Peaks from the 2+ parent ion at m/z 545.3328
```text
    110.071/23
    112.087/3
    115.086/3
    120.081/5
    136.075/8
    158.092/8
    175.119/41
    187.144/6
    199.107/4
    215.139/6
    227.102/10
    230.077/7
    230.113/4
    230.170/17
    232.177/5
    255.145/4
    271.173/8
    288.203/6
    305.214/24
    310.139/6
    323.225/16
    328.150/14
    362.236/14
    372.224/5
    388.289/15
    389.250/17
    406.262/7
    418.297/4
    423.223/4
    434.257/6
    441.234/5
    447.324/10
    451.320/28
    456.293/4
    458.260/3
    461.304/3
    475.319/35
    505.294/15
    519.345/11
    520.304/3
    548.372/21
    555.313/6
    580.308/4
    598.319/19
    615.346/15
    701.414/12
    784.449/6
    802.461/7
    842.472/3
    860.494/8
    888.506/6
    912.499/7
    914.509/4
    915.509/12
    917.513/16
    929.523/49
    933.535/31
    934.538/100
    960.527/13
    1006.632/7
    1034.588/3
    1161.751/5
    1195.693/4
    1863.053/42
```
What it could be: {"(tmtpro)-GIPETLR": "98%"}
Chemical formula: C42[13C]7H85N11[15N]2O14
Calculated monoisotopic mass: 1088.6514 Da
Intensity explained: 31%
Backbone bonds with an ion: 5 of 6
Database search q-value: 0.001
Taxon: Mus musculus
Neutral mass: 1088.651 Da
Order not fixed by the main ion series: P3-E4
Assignments: 175.12 [y(1)] | 288.20 [y(2)] | 389.25 [y(3)] | 615.35 [y(5)] | 362.24 [b(1)] | 475.32 [b(2)] | 701.41 [b(4)] | 802.46 [b(5)] | 158.09 [y(1)-NH3] | 271.17 [y(2)-NH3] | 372.22 [y(3)-NH3] | 598.32 [y(5)-NH3] | 784.45 [b(5)-H2O] | 447.32 [a(2)] | 310.14 [internal PET-H2O] | 328.15 [internal PET] | 441.23 [internal IPET] | 112.09 [imm(R-NH3)] | 305.21 [tag ion]

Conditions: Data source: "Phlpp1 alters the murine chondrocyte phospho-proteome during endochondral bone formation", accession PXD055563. Sample: Mus musculus. Conditions of this sample: material: chondrocytes; extract: total protein (unenriched); fraction: 01. The enzyme used for digestion was trypsin. The instrument in this experiment was Orbitrap Fusion Lumos.